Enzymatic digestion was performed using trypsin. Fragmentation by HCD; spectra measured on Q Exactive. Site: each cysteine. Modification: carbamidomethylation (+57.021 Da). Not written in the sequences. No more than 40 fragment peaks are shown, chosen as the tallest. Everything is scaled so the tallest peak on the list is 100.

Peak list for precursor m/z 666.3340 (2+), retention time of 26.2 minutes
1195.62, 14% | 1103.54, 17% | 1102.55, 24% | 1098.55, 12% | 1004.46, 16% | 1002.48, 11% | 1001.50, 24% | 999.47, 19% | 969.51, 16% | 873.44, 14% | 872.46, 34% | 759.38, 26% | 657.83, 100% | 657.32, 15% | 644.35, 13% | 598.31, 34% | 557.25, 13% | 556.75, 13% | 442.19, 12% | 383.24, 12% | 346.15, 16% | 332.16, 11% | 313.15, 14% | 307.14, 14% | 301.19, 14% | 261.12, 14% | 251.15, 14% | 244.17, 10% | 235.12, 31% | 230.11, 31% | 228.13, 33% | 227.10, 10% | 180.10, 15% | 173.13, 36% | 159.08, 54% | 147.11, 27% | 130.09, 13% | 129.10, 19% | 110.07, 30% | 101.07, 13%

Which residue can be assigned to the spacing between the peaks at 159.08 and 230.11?
The spacing comes out at 71.03. That corresponds to alanine (A), residue mass 71.04.

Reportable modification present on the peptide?
No modifications to list.

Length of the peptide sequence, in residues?
It contains 12 residues.

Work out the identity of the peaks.
imm H (110.07), y1-H2O+ (129.10), y1-NH3+ (130.09), y1+ (147.11), b2+ (159.08), b3+ (230.11), b4-H2O+ (313.15), y3+ (383.24), b5-H2O+ (442.19), y5+ (644.35), p-H2O++ (657.32), y6+ (759.38), y7+ (872.46), y8+ (1001.50), y9+ (1102.55)

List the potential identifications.
- TGATELDNFHVK | confident, 99%